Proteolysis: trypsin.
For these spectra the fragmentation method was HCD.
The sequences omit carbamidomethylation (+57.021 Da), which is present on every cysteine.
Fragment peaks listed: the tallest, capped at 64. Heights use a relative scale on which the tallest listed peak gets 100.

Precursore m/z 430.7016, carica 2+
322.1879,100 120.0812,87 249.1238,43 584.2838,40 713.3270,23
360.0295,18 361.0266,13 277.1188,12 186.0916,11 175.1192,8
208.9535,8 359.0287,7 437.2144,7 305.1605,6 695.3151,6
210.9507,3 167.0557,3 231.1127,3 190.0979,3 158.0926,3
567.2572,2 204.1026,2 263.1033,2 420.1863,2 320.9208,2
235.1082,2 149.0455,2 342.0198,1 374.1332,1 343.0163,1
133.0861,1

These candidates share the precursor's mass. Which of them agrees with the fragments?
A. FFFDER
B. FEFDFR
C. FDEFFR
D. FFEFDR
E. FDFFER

Option B, FEFDFR. How many b and y ions match? 2 for A, 6 for B, 4 for C, 3 for D and 3 for E.

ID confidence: very high
Peak annotations:
immonium F	120.0812
y1-NH3+	158.0926
y1+	175.1192
internal FD-CO	235.1082
a2+	249.1238
internal FD	263.1033
b2+	277.1188
y2-NH3+	305.1605
y2+	322.1879
y3-NH3+	420.1863
y3+	437.2144
y4-NH3+	567.2572
y4+	584.2838
y5-H2O+	695.3151
y5+	713.3270